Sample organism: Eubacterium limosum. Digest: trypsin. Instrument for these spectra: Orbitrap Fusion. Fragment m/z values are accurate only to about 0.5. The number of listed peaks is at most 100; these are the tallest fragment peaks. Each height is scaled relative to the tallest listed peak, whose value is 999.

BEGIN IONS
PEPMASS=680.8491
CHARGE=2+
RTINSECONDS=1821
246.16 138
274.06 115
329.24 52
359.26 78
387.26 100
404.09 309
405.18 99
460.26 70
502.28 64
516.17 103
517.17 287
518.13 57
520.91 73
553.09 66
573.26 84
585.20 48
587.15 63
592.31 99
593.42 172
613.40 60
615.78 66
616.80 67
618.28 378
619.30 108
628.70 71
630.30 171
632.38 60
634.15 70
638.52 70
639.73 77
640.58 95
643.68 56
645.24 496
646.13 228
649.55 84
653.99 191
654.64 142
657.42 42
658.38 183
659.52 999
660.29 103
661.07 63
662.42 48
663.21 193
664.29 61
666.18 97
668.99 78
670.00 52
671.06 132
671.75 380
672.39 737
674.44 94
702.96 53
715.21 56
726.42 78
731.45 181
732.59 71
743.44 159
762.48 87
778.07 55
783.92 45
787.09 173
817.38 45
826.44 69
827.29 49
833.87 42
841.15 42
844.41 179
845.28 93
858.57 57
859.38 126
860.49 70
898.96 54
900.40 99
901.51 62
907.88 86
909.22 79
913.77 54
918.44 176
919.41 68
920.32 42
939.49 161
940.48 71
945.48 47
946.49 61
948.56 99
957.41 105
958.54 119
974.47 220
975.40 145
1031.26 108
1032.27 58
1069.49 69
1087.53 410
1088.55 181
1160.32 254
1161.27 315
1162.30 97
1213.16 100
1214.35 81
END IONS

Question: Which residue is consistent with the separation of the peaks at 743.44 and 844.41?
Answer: For a gap of 100.97, the match is threonine (T), with residue mass 101.05.

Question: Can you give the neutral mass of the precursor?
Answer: 1359.684 Da, obtained as 2 × (m/z − 1.00728).

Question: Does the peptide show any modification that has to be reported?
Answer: Yes - carbamidomethylation on C1.

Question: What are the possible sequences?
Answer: C(cam)IIDQLTINDR
Conf.: 0.99

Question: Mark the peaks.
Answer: a2 at 246.16 | b2 at 274.06 | a3 at 359.26 | b3 at 387.26 | y3 at 404.09 | y3 isotope at 405.18 | b4 at 502.28 | y4 at 517.17 | y4 isotope at 518.13 | y5 at 618.28 | y5 isotope at 619.30 | b5 at 630.30 | precursor-H2O++ at 671.75 | b6-NH3 at 726.42 | y6 at 731.45 | y6 isotope at 732.59 | b6 at 743.44 | b7-H2O at 826.44 | b7 at 844.41 | b7 isotope at 845.28 | y7 at 859.38 | y7 isotope at 860.49 | b8-H2O at 939.49 | b8 or y8-NH3 at 957.41 | y8 at 974.47 | y8 isotope at 975.40 | y9-H2O at 1069.49 | y9 at 1087.53 | y9 isotope at 1088.55

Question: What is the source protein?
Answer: Phosphoglucosamine mutase (glmM, A0AAC9QWW3), residues 130 to 140.

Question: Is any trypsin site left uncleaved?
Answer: The peptide contains none.

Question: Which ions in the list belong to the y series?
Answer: y3, y4, y5, y6, y7, y8 and y9.